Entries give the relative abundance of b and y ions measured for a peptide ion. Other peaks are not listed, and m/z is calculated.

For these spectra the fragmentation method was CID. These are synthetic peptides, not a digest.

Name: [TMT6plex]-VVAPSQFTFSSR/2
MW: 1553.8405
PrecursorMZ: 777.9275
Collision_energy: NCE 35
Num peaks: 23
329.239 56 b1
349.183 1 y3
428.307 64 b2
480.233 5 y8²⁺
496.251 2 y4
499.344 64 b3
528.759 2 y9²⁺
596.397 3 b4
597.299 5 y5
613.812 5 y11²⁺
683.429 6 b5
744.367 19 y6
811.488 12 b6
872.426 3 y7
958.556 9 b7
959.458 12 y8
1056.511 100 y9
1059.604 10 b8
1127.548 60 y10
1206.672 5 b9
1226.616 78 y11
1293.704 3 b10
1380.736 5 b11

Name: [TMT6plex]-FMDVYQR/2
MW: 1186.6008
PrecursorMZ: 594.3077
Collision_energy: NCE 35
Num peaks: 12
175.119 3 y1
303.178 1 y2
377.239 7 b1
466.241 3 y3
508.279 4 b2
565.309 100 y4
623.306 99 b3
680.336 5 y5
722.374 23 b4
811.377 10 y6
885.438 16 b5
1013.496 13 b6

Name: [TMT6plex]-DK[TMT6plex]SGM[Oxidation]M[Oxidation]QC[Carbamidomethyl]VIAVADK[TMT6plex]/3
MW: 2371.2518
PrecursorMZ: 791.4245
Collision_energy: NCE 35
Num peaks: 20
345.197 7 b1
376.276 33 y1
491.303 15 y2
562.340 41 y3
570.793 4 b6²⁺
634.823 7 b7²⁺
661.408 33 y4
714.838 15 b8²⁺
732.445 100 y5
763.883 44 y11²⁺
820.914 41 b10²⁺
845.529 37 y6
846.509 15 b4
856.433 44 b11²⁺
905.967 26 b12²⁺
941.485 11 b13²⁺
944.598 11 y7
998.999 22 b14²⁺
1014.538 7 y14²⁺
1104.628 4 y8

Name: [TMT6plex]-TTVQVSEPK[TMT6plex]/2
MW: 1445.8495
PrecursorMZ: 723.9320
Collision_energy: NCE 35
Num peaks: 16
331.218 7 b1
376.276 6 y1
432.266 10 b2
473.328 100 y2
531.334 19 b3
602.371 6 y3
659.393 31 b4
689.403 32 y4
758.461 28 b5
788.472 17 y5
845.493 13 b6
916.530 18 y6
974.536 54 b7
1015.599 7 y7
1071.588 1 b8
1116.646 10 y8

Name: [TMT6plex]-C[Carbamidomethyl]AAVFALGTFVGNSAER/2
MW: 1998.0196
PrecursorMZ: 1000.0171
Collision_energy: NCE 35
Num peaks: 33
390.201 25 b1
461.238 31 b2
462.231 9 y4
490.743 3 y9²⁺
532.275 69 b3
576.274 4 y5
631.344 82 b4
633.295 25 y6
684.849 3 y13²⁺
732.363 18 y7
734.383 8 y14²⁺
778.412 58 b5
805.420 2 y16²⁺
849.449 66 b6
879.432 26 y8
962.533 51 b7
980.480 18 y9
1019.555 19 b8
1037.501 75 y10
1120.602 10 b9
1150.585 49 y11
1221.622 64 y12
1267.671 6 b10
1366.739 21 b11
1368.691 100 y13
1423.760 5 b12
1467.759 36 y14
1537.803 5 b13
1538.796 32 y15
1609.833 26 y16
1624.835 4 b14
1695.873 2 b15
1824.915 16 b16

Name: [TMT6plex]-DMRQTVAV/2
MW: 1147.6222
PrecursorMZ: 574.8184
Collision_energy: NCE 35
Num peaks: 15
189.123 4 y2
288.192 1 y3
345.197 62 b1
380.702 8 b4²⁺
431.226 27 b5²⁺
476.238 6 b2
480.760 62 b6²⁺
516.279 100 b7²⁺
632.339 7 b3
673.399 3 y6
760.397 2 b4
804.440 73 y7
861.445 2 b5
960.513 5 b6
1031.551 2 b7

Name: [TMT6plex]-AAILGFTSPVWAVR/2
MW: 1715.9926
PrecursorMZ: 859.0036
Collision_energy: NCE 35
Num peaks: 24
274.187 1 y2
301.207 22 b1
345.224 3 y3
372.244 53 b2
458.256 14 y8²⁺
485.328 70 b3
531.304 5 y4
598.413 51 b4
655.434 28 b5
727.425 18 y6
802.502 23 b6
814.457 20 y7
903.550 16 b7
915.505 28 y8
990.582 16 b8
1062.573 23 y9
1119.595 100 y10
1186.703 15 b10
1232.679 73 y11
1345.763 24 y12
1372.783 5 b11
1416.800 23 y13
1443.820 5 b12
1542.888 9 b13

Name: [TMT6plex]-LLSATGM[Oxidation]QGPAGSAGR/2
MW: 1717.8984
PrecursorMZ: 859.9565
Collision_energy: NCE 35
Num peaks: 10
343.254 100 b1
456.338 100 b2
543.370 100 b3
614.407 50 b4
615.321 50 y7
672.342 100 y8
715.455 50 b5
1105.505 50 y12
1263.575 100 y14
1376.659 50 y15

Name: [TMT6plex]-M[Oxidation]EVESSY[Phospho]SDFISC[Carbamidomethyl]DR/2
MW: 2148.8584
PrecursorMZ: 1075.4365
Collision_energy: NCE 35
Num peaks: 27
377.206 7 b1
450.177 6 y3
506.248 7 b2
537.209 25 y4
605.317 10 b3
650.293 12 y5
665.245 7 y10²⁺
734.359 21 b4
797.361 100 y6
821.391 6 b5
822.816 2 y13²⁺
887.337 3 y14²⁺
908.423 6 b6
912.388 4 y7
999.420 20 y8
1151.453 4 b7
1238.485 3 b8
1242.450 3 y9
1329.482 12 y10
1353.512 42 b9
1416.514 33 y11
1500.580 6 b10
1545.556 29 y12
1613.664 14 b11
1644.625 10 y13
1773.667 6 y14
1975.754 11 b14

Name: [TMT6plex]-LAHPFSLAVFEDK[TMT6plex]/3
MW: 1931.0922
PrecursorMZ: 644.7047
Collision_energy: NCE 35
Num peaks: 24
376.276 17 y1
384.210 10 y4²⁺
398.239 13 b5²⁺
441.755 11 b6²⁺
491.303 34 y2
498.297 22 b7²⁺
525.805 2 y7²⁺
533.816 100 b8²⁺
551.350 17 b3
569.321 18 y8²⁺
583.350 96 b9²⁺
620.345 45 y3
656.884 29 b10²⁺
691.382 14 y10²⁺
721.406 54 b11²⁺
767.414 80 y4
778.919 23 b12²⁺
795.471 2 b5
866.482 29 y5
937.519 11 y6
1050.603 1 y7
1066.625 1 b8
1137.635 3 y8
1165.693 1 b9

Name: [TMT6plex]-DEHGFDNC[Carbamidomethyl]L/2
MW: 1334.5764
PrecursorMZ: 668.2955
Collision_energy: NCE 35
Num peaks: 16
292.133 14 y2
345.197 27 b1
406.175 10 y3
408.198 6 b5²⁺
465.711 34 b6²⁺
474.240 18 b2
521.202 4 y4
522.733 50 b7²⁺
602.748 100 b8²⁺
611.299 83 b3
725.292 11 y6
815.389 34 b5
862.351 7 y7
930.415 47 b6
991.394 8 y8
1044.458 22 b7

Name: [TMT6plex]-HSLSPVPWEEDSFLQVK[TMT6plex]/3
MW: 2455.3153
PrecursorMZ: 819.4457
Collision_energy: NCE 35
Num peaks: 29
284.176 1 b3²⁺
367.229 1 b1
376.276 46 y1
425.753 2 b6²⁺
474.279 3 b7²⁺
475.344 43 y2
567.345 7 b3
603.403 50 y3
631.840 6 b9²⁺
654.377 8 b4
716.487 33 y4
755.393 5 y10²⁺
797.391 12 b12²⁺
803.919 18 y11²⁺
850.498 45 b6
853.454 1 y12²⁺
863.555 12 y5
870.925 35 b13²⁺
901.980 1 y13²⁺
927.467 71 b14²⁺
950.587 7 y6
991.497 83 b15²⁺
1041.031 100 b16²⁺
1065.614 5 y7
1133.630 3 b8
1194.657 4 y8
1262.673 2 b9
1323.699 1 y9
1606.831 2 y11

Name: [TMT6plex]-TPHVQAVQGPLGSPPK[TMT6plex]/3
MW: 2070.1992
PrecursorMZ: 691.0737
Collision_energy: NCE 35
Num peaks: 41
285.694 8 y3²⁺
329.210 1 y4²⁺
331.218 2 b1
332.703 1 b4²⁺
376.276 12 y1
396.732 11 b5²⁺
414.263 2 y6²⁺
432.250 25 b6²⁺
462.789 15 y7²⁺
473.328 12 y2
481.785 31 b7²⁺
491.300 16 y8²⁺
545.814 54 b8²⁺
555.329 11 y9²⁺
565.330 6 b3
570.381 82 y3
574.325 50 b9²⁺
604.864 4 y10²⁺
622.851 8 b10²⁺
640.382 3 y11²⁺
657.413 27 y4
664.398 10 b4
679.393 26 b11²⁺
704.411 2 y12²⁺
707.904 18 b12²⁺
714.435 24 y5
751.420 100 b13²⁺
753.946 2 y13²⁺
792.457 3 b5
799.946 2 b14²⁺
827.519 4 y6
848.473 2 b15²⁺
863.494 5 b6
871.002 2 y15²⁺
924.572 16 y7
962.562 11 b7
981.593 18 y8
1090.621 10 b8
1109.652 5 y9
1147.642 9 b9
1501.832 2 b13